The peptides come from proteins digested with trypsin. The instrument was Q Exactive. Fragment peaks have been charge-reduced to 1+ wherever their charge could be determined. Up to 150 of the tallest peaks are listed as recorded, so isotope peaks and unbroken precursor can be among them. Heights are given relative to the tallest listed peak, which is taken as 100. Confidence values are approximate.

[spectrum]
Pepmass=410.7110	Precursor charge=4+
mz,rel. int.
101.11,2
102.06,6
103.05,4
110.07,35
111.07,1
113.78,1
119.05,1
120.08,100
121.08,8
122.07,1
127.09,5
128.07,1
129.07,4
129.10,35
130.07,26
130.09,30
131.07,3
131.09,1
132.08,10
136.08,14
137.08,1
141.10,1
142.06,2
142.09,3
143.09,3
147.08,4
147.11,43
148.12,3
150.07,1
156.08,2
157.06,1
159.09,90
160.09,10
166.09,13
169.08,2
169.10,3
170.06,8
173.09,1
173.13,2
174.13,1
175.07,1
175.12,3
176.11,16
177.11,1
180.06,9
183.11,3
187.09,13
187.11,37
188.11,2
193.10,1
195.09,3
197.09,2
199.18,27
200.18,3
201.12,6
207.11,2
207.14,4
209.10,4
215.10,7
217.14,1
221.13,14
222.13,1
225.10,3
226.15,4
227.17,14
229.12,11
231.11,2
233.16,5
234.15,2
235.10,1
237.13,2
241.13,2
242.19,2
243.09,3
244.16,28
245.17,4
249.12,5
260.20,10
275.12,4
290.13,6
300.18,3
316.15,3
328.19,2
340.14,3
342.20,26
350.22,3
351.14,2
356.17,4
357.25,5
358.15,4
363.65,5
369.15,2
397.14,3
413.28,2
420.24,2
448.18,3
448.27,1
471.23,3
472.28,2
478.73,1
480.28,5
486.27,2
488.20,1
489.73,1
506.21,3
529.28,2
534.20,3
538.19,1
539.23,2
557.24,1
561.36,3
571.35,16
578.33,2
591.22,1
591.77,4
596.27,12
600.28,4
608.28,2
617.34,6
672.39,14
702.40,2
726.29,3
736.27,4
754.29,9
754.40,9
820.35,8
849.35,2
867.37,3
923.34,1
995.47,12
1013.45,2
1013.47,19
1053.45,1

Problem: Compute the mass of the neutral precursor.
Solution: Neutral mass = 4 × (m/z − 1.00728) = 1638.815 Da.

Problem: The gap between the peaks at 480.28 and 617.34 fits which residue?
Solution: The spacing of 137.06 matches histidine (H), whose residue mass is 137.06.

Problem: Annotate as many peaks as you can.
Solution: 147.11 -> y1 +K, 260.20 -> y2 +I, 480.28 -> y4 +GY, 617.34 -> y5 +H, 754.40 -> y6 +H, 478.73 -> y8²⁺ +SD, 1013.47 -> y9 +G, 600.28 -> y10²⁺ +W, 227.17 -> b2 +II, 342.20 -> b3 +D, 129.10 -> y1-H2O, 130.09 -> y1-NH3, 242.19 -> y2-H2O, 995.47 -> y9-H2O, 591.77 -> y10-NH3²⁺, 199.18 -> a2, 328.19 -> internal IDV, 358.15 -> internal HGY, 397.14 -> internal GSDH, 471.23 -> internal HGYI, 101.11 -> imm. K, 110.07 -> imm. H, 136.08 -> imm. Y, 159.09 -> imm. W, 111.07 -> imm. H+i, 131.09 -> y1-NH3+i, 137.08 -> imm. Y+i, 148.12 -> y1+i, 160.09 -> imm. W+i, 200.18 -> a2+i

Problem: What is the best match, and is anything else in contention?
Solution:
#1 IIDVWGSDHHGYIK, probability 0.99

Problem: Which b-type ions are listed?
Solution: b2 and b3.

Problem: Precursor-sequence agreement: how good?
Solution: Calculated m/z: 410.7111; error: -0.3 ppm.